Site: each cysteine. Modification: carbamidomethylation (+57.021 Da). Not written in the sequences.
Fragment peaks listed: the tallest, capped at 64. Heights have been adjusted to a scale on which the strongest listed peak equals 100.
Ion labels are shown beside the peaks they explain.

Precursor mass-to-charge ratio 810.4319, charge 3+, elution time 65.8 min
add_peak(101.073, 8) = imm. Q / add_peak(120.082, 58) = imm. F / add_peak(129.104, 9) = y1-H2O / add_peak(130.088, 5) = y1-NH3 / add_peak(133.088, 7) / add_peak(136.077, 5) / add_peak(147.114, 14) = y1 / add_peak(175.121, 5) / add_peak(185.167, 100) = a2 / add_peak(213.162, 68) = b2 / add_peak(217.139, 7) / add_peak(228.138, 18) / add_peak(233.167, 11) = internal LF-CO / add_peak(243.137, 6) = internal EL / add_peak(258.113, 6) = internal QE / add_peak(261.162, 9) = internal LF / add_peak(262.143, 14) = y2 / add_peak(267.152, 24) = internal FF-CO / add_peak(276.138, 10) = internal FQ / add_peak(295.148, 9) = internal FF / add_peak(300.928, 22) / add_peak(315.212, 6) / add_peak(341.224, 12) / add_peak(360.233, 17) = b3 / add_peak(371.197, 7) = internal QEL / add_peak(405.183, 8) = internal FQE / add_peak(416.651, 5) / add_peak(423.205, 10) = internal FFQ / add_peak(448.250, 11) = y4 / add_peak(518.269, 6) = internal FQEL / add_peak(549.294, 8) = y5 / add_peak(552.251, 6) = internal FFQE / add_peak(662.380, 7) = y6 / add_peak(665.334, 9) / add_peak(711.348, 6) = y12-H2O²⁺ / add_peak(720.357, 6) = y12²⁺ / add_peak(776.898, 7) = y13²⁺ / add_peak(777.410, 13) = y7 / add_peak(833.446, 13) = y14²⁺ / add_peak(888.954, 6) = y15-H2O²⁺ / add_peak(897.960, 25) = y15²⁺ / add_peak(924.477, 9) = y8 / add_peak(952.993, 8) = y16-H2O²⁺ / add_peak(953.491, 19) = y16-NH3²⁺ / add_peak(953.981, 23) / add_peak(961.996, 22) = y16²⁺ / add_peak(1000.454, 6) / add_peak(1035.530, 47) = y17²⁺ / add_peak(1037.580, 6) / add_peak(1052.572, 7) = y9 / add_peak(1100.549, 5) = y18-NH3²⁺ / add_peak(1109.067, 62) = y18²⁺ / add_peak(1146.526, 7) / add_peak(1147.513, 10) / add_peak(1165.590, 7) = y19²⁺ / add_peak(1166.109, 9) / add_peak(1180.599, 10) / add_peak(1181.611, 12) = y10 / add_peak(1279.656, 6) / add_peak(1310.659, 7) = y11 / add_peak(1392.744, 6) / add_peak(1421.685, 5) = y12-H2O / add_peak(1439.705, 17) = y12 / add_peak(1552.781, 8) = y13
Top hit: VLFFQELIEEEKFDLTSVDK - 99%
Formula: C113H173N23O36
Calculated mass: 2428.2414 Da
Error: +13.4 ppm
Intensity explained: 81%
Cleavages seen: 18 of 19
Species: Carnobacterium maltaromaticum
Residues the ladder does not order: S17-V18

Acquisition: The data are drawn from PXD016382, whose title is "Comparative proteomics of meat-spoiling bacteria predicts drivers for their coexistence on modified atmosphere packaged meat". The sample: material: bacterial cells; medium: meat simulation medium; time: exponential growth phase. For digestion, trypsin was used. Setup: Q Exactive HF-X, HCD.